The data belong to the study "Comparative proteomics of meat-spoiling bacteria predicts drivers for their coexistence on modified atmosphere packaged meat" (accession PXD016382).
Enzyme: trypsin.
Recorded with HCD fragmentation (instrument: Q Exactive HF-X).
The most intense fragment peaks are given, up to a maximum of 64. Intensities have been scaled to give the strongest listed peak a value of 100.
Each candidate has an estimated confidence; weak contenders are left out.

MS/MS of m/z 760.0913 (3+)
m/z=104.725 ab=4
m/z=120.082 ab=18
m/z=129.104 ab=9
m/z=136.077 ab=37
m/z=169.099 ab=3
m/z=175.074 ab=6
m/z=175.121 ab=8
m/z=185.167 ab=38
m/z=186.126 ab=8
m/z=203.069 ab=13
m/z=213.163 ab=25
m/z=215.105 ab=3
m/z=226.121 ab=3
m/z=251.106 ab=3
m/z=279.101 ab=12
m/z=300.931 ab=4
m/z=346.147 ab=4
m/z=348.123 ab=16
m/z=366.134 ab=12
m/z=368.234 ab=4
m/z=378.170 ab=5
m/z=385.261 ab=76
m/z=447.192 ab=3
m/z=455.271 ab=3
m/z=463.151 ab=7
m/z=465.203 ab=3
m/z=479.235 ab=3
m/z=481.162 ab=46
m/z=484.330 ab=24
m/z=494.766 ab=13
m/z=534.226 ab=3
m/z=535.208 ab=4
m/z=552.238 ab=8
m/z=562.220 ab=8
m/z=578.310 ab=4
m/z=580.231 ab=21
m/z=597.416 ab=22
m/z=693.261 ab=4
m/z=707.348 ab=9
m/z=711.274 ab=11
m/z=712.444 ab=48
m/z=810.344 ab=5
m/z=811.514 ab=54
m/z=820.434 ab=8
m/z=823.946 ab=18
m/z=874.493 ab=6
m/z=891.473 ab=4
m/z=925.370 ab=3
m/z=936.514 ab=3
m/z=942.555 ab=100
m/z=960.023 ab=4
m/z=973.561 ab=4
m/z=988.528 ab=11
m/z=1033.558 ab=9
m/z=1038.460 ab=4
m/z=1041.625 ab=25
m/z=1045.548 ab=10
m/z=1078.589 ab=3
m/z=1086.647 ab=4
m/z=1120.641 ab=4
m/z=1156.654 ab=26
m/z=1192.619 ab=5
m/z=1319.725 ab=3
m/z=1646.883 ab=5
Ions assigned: 479.235 (y4), 707.348 (y6), 820.434 (y7), 891.473 (y8), 988.528 (y9), 494.766 (y9²⁺), 1045.548 (y10), 1192.619 (y11), 1646.883 (y15), 823.946 (y15²⁺), 960.023 (y18²⁺), 1033.558 (y19²⁺), 213.163 (b2), 973.561 (b9), 1086.647 (b10), 129.104 (y1-H2O), 185.167 (a2), 226.121 (GPA internal), 455.271 (PPFL internal), 120.082 (immonium F)
Ranked matches: {"VLFSGKPPFLFGPALEVNSMK": "firm, 99%"}
Mods: none
Chemical formula: C109H168N24O27S
Precursor error: +12.7 ppm
Matched intensity: 23%
Bond coverage: 11 of 20
Order taken from the database: V1-L2, S4-K6, P7-F9, E16-V17, N18-K21